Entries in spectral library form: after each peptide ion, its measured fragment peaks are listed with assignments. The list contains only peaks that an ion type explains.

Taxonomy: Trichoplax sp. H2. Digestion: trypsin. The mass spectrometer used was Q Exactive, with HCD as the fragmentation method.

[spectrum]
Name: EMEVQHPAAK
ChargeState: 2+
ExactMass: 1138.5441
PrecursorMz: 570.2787
mz;Relative;ion
84.045;223;imm. E-H2O
84.081;539;imm. K-NH3
101.071;102;imm. Q
102.055;605;a(1)
104.053;54;imm. M
110.072;373;imm. H
129.102;797;y(1)-H2O
130.086;277;y(1)-NH3
147.113;286;y(1)
169.097;95;internal-PA
218.150;289;y(2)
233.095;665;a(2)
240.134;128;internal-PAA
243.080;375;b(2)-H2O
261.092;191;b(2)
289.187;188;y(3)
372.123;331;b(3)-H2O
386.240;1000;y(4)
390.133;120;b(3)
431.229;132;y(8)-H2O 2+
471.193;109;b(4)-H2O
523.299;213;y(5)
561.268;197;parent-H2O 2+
634.335;215;y(6)-NH3
651.356;299;y(6)
750.428;278;y(7)
861.459;84;y(8)-H2O
879.472;291;y(8)
How sure: 99%

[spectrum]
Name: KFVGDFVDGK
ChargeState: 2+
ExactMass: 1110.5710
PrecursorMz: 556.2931
mz;Relative;ion
84.081;950;imm. K-NH3
101.107;62;a(1)
120.081;161;imm. F
129.102;1000;y(1)-H2O
130.086;51;y(1)-NH3
147.112;120;y(1)
186.123;71;y(2)-H2O
187.107;52;y(2)-NH3
204.134;323;y(2)
259.143;60;b(2)-NH3
276.171;52;b(2)
319.160;145;y(3)
320.124;53;internal-GDF
357.228;24;b(3)-H2O
418.231;25;y(4)
419.192;48;internal-FVGD
547.287;25;b(5)
547.777;21;parent-NH3 2+
565.295;59;y(5)
737.345;119;y(7)
836.412;131;y(8)
908.443;26;b(8)
983.493;89;y(9)
How sure: 99%

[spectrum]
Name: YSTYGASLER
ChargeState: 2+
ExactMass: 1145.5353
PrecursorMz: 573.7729
mz;Relative;ion
84.045;137;imm. E-H2O
86.097;878;imm. L/I
136.076;1000;imm. Y
171.076;55;internal-ST-H2O
173.128;72;internal-SL-CO
175.119;213;y(1)
189.087;90;internal-ST
201.122;98;internal-SL
223.107;259;a(2)
233.092;89;b(2)-H2O
237.123;208;internal-TY-CO
251.102;105;b(2)
265.118;56;internal-TY
334.139;200;b(3)-H2O
439.720;124;y(8)-H2O 2+
504.279;83;y(4)
632.336;536;y(6)
795.399;261;y(7)
896.442;156;y(8)
983.474;98;y(9)
How sure: 99%

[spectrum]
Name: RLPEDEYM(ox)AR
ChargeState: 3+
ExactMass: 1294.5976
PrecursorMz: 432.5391
mz;Relative;ion
102.055;440;imm. E
136.076;1000;imm. Y
157.108;215;y(1)-H2O
158.091;98;y(1)-NH3
175.119;703;y(1)
242.197;231;a(2)
246.155;381;y(2)
270.192;911;b(2)
329.190;298;y(3)-CH4SO
393.191;350;y(3)
468.291;91;a(4)
492.256;436;y(4)-CH4SO
496.284;359;b(4)
556.251;332;y(4)
611.310;373;b(5)
740.355;179;b(6)
How sure: 99%